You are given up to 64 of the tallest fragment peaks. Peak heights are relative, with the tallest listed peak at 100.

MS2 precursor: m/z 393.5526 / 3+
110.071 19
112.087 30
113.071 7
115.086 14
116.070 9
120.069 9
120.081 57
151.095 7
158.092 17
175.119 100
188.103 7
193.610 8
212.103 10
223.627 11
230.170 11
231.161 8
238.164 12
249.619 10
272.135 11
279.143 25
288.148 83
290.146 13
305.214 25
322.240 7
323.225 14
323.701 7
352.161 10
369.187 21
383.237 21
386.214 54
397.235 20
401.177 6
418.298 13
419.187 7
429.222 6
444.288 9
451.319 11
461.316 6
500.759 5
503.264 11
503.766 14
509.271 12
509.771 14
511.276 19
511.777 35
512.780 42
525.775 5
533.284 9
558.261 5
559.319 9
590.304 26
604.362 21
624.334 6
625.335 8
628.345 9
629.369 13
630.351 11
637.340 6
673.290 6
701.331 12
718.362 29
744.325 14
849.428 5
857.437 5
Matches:
#1 (tmtpro)-IADERDR (0.98)
Precursor error: -1.4 ppm; Intensity explained: 36%; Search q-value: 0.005; Measured neutral mass: 1177.636 Da
Fragment assignments: 112.087 Imm-R-NH3 | 158.092 y(1)-NH3 | 175.119 y(1) | 223.627 y(3)++ | 272.135 y(2)-H2O | 279.143 y(4)-H2O++ | 288.148 y(4)++ | 290.146 y(2) | 305.214 whole tag | 401.177 internal DER | 418.298 b(1) | 429.222 y(3)-NH3 | 558.261 y(4)-NH3 | 604.362 b(3) | 673.290 y(5)-NH3 | 744.325 y(6)-NH3

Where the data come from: The sample was sourced from Homo sapiens. The peptides result from digestion with trypsin. Data were collected with HCD fragmentation on Orbitrap Exploris 480.